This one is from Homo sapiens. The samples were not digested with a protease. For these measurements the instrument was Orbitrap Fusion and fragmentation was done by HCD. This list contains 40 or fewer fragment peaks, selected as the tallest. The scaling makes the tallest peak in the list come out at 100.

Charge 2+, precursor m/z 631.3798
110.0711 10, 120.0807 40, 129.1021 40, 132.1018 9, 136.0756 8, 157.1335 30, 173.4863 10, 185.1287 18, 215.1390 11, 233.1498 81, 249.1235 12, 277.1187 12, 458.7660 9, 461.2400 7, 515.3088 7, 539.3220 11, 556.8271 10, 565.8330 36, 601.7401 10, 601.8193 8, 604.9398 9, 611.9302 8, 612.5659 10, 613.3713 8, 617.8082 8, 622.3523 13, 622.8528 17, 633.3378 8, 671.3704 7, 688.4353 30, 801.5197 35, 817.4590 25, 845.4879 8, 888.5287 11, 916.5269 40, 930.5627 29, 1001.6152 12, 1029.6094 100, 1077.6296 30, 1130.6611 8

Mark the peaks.
132.1018: y1 | 233.1498: y2 | 688.4353: y6 | 801.5197: y7 | 930.5627: y8 | 1077.6296: y9 | 539.3220: y9²⁺ | 185.1287: b2 | 461.2400: b4 | 817.4590: b7 | 916.5269: b8 | 458.7660: b8²⁺ | 1029.6094: b9 | 515.3088: b9²⁺ | 1130.6611: b10 | 565.8330: b10²⁺ | 215.1390: y2-H2O | 556.8271: b10-H2O²⁺ | 157.1335: a2 | 888.5287: a8 | 1001.6152: a9 | 249.1235: int(FE-CO) | 277.1187: int(FE) | 120.0807: F immonium

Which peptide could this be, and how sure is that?
ALFELSRVITL 99%

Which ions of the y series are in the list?
y1, y2, y6, y7, y8 and y9.

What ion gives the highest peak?
You are looking at b9 at m/z 1029.6094, which corresponds to the first 9 residues (ALFELSRVI), charge 1+.

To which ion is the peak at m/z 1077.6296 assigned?
That's y9 at m/z 1077.6296, in other words the last 9 residues (FELSRVITL), charge 1+.

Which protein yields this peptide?
Tetratricopeptide repeat protein 13 (TTC13, Q8NBP0), residues 201 to 211.